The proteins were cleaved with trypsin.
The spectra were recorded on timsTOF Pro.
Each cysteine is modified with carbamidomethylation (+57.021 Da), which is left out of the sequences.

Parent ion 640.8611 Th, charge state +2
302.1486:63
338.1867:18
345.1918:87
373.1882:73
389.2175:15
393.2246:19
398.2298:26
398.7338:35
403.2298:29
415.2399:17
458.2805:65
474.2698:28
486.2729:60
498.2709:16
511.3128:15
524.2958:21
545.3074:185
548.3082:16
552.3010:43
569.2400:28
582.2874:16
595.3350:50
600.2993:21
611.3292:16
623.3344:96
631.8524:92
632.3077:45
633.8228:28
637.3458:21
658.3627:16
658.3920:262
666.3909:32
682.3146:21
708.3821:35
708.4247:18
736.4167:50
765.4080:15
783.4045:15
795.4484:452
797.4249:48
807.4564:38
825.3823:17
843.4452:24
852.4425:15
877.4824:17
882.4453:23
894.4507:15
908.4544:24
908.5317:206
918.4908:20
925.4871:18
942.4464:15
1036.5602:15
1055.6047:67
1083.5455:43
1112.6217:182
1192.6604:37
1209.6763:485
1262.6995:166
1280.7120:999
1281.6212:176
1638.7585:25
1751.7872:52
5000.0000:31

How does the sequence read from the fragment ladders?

The precursor has m/z 640.8611 and charge 2+, which gives a neutral mass of 1279.708 Da.

y ions read from the C-terminal end; the starting point is water plus a proton (19.018):
y 403.2298: +384.2120 = a gap, left open
y 474.2698: +71.0400 = A
y 545.3074: +71.0376 = A
y 658.3920: +113.0846 = L/I
y 795.4484: +137.0564 = H
y 908.5317: +113.0833 = L/I
y 1055.6047: +147.0730 = F
y 1112.6217: +57.0170 = G
y 1209.6763: +97.0546 = P
MH+ - last y ion: 71.04 = A

For the b series, read from the N-terminus and start from a proton (1.007):
b 373.1882: +372.1809 = a gap, left open
b 486.2729: +113.0847 = L/I
b 623.3344: +137.0615 = H
b 736.4167: +113.0823 = L/I
b 807.4564: +71.0397 = A

From these steps alone: APGFLHLAA<gap 384.2120>. L = Leu or Ile.

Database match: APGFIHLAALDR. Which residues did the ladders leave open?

384.2120: LDR, 384.212 by calculation
Whole peptide: calculated 1279.704 Da, measured 1279.708.

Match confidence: 0.99
Assigned peaks:
m/z 302.1486: PGF internal
m/z 345.1918: a(4)
m/z 373.1882: b(4)
m/z 389.2175: y(7)-H2O++
m/z 393.2246: HLAA internal
m/z 398.2298: y(7)++
m/z 403.2298: y(3)
m/z 458.2805: a(5)
m/z 474.2698: y(4)
m/z 486.2729: b(5)
m/z 545.3074: y(5)
m/z 548.3082: y(10)-NH3++
m/z 595.3350: a(6)
m/z 623.3344: b(6)
m/z 631.8524: precursor-H2O++
m/z 658.3920: y(6)
m/z 708.4247: a(7)
m/z 736.4167: b(7)
m/z 795.4484: y(7)
m/z 807.4564: b(8)
m/z 908.5317: y(8)
m/z 1055.6047: y(9)
m/z 1112.6217: y(10)
m/z 1192.6604: y(11)-NH3
m/z 1209.6763: y(11)
m/z 1280.7120: precursor